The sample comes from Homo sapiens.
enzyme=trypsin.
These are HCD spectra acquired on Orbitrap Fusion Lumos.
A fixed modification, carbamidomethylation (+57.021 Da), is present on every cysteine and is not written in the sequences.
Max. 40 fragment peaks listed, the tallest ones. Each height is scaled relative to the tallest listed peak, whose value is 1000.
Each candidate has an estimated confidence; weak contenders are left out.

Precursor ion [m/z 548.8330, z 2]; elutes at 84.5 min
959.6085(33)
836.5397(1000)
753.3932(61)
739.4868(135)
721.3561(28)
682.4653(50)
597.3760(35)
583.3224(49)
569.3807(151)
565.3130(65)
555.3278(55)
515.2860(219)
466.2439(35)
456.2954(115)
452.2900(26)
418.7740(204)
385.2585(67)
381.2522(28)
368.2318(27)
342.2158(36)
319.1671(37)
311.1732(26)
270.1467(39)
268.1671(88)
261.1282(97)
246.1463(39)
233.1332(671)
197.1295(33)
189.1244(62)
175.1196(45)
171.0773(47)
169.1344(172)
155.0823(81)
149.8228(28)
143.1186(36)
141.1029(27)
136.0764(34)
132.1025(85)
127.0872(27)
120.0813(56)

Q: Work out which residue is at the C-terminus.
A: R (arginine).

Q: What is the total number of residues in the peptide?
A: Peptide length = 10 residues.

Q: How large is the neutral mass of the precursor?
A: 1095.651 Da, found by subtracting 1.00728 from the m/z and multiplying the difference by 2.

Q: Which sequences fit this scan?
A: M(+15.99)LPGLLAPLR
Conf.: very high
Competing matches: none

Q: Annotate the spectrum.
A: 836.54 -> y8, 233.13 -> a2, 418.77 -> y8^2, 569.38 -> y5, 739.49 -> y7, 456.30 -> y4, 261.13 -> b2, 268.17 -> int LPG, 155.08 -> int PG, 385.26 -> y3, 682.47 -> y6, 175.12 -> y1, 197.13 -> b2-64, 381.25 -> int LPGL, 368.23 -> y3-17, 127.09 -> int PG-28, 452.29 -> int PGLLA

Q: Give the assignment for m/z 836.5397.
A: At m/z 836.5397 the ion is y8, which denotes the last 8 residues (PGLLAPLR), charge 1+.

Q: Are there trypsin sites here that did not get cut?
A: Missed sites: 0.

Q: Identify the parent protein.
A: Collagen alpha-3(VI) chain (COL6A3, P12111), residues 616 to 625.